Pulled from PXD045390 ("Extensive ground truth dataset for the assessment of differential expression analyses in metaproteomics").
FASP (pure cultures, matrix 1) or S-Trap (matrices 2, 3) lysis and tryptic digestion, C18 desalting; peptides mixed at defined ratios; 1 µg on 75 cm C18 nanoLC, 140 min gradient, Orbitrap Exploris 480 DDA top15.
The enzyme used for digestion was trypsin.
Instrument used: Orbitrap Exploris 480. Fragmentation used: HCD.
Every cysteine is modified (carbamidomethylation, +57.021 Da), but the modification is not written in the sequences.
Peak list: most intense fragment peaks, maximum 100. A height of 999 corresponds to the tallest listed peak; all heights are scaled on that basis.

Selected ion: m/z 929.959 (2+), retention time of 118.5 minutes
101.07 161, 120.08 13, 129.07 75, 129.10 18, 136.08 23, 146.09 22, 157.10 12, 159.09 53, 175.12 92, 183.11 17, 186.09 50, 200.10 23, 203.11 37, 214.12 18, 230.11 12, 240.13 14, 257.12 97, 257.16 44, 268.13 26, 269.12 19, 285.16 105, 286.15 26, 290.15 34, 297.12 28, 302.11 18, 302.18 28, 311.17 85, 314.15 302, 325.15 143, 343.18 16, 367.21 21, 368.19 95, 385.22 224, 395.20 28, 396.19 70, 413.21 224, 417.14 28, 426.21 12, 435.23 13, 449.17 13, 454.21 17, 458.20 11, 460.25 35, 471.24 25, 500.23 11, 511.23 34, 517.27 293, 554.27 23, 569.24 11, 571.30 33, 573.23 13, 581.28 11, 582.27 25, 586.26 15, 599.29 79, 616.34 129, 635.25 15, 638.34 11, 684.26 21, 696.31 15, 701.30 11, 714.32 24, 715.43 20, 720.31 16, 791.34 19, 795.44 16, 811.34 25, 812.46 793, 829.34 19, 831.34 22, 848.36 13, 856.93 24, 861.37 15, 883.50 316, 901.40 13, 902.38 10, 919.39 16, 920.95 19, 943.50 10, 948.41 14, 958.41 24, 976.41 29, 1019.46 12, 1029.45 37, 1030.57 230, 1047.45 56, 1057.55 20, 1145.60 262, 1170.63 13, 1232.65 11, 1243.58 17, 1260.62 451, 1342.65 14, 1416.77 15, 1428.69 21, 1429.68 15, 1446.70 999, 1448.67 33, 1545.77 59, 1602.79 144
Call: GAQGVWDDFAPVVGGIDR
Confidence: 99%
Could also be: none in contention
Modified residues: none | Formula: C83H123N23O26 | Calculated monoisotopic mass: 1857.9010 Da | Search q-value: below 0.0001 | Observed mass: 1857.903 Da | Stretches of unproven order: G1-A2, P11-V12, G15-I16
Labelled peaks:
* 175.12 = y1
* 290.15 = y2
* 460.25 = y4
* 517.27 = y5
* 616.34 = y6
* 812.46 = y8
* 883.50 = y9
* 1030.57 = y10
* 1145.60 = y11
* 1260.62 = y12
* 1446.70 = y13
* 1545.77 = y14
* 1602.79 = y15
* 129.07 = b2
* 257.12 = b3
* 314.15 = b4
* 413.21 = b5
* 599.29 = b6
* 714.32 = b7
* 829.34 = b8
* 976.41 = b9
* 1047.45 = b10
* 1243.58 = b12
* 1342.65 = b13
* 385.22 = y3-H2O
* 795.44 = y8-NH3
* 1428.69 = y13-H2O
* 1429.68 = y13-NH3
* 856.93 = y16-H2O++
* 297.12 = b4-NH3
* 395.20 = b5-H2O
* 396.19 = b5-NH3
* 581.28 = b6-H2O
* 582.27 = b6-NH3
* 696.31 = b7-H2O
* 811.34 = b8-H2O
* 958.41 = b9-H2O
* 1029.45 = b10-H2O
* 101.07 = a2
* 571.30 = a6
* 1019.46 = a10
* 920.95 = precursor-H2O++
* 129.10 = internal GV-CO
* 157.10 = internal GV
* 186.09 = internal QG
* 200.10 = internal AQ
* 214.12 = internal VGG
* 285.16 = internal QGV
* 286.15 = internal VW
* 302.11 = internal WD
* 343.18 = internal GVW
* 449.17 = internal DDFA
* 458.20 = internal GVWD
* 471.24 = internal QGVW
* 120.08 = F immonium
* 159.09 = W immonium
Another precursor seems to contribute: TQTIFVLNGPNLNMLGK (2+), giving b2 230.11, y9 943.50, y10 1057.55, y11 1170.63, y13 1416.77